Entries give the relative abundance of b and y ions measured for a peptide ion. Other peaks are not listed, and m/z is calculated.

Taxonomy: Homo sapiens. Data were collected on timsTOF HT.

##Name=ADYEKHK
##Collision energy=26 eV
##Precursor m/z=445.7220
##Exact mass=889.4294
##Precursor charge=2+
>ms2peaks
284.172 <632>[y2] 412.267 <481>[y3] 479.177 <349>[b4] 541.309 <812>[y4] 704.373 <1000>[y5] 744.331 <623>[b6] 819.400 <490>[y6]

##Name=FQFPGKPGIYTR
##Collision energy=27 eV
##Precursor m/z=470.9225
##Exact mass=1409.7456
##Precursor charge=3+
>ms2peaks
353.698 <1000>[y6++] 439.230 <427>[y3] 494.782 <562>[y9++] 609.336 <625>[y5] 706.388 <438>[y6] 834.483 <458>[y7]

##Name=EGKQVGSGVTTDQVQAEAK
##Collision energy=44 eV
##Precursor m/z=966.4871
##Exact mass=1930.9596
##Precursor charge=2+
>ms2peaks
443.225 <1000>[b4] 542.293 <533>[b5] 546.288 <800>[y5] 888.442 <707>[y8] 1090.537 <667>[y10] 1159.559 <547>[b12] 1246.627 <413>[y12] 1386.686 <413>[b14]
1489.749 <773>[y15]

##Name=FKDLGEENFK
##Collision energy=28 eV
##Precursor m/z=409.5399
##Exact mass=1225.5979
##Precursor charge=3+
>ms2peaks
276.171 <249>[b2] 294.181 <626>[y2] 391.198 <1000>[b3] 408.224 <824>[y3] 504.282 <261>[b4] 537.267 <875>[y4] 540.272 <142>[y9++] 561.303 <159>[b5]
666.309 <289>[y5] 690.346 <201>[b6] 723.331 <796>[y6] 819.388 <96>[b7] 836.415 <295>[y7] 933.431 <190>[b8] 951.442 <261>[y8]

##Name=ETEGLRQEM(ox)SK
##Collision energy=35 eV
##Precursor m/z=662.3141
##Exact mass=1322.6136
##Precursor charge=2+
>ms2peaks
231.098 <247>[b2] 234.145 <583>[y2] 360.140 <189>[b3] 381.180 <564>[y3] 417.162 <356>[b4] 510.223 <291>[y4] 530.246 <153>[b5] 638.281 <513>[y5]
686.347 <477>[b6] 794.383 <690>[y6] 814.405 <426>[b7] 907.467 <247>[y7] 943.448 <1000>[b8] 964.488 <555>[y8] 1090.483 <523>[b9] 1093.531 <489>[y9]
1177.515 <462>[b10] 1194.578 <109>[y10]

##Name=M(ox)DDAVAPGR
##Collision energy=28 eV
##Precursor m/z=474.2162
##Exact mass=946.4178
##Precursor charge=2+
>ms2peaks
263.070 <1000>[b2] 400.230 <746>[y4] 570.336 <848>[y6] 685.363 <678>[y7] 800.390 <881>[y8]

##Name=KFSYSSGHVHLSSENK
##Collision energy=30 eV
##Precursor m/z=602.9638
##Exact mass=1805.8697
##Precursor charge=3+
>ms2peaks
261.156 <248>[y2] 276.171 <283>[b2] 477.230 <269>[y4] 497.243 <689>[b9++] 554.281 <462>[y10++] 564.262 <435>[y5] 565.773 <931>[b10++] 597.797 <531>[y11++]
641.313 <676>[y12++] 677.346 <462>[y6] 722.844 <331>[y13++] 757.352 <386>[b7] 766.360 <1000>[y14++] 773.868 <469>[b14++] 814.405 <386>[y7] 830.889 <400>[b15++]
839.895 <421>[y15++] 913.474 <255>[y8] 993.479 <290>[b9]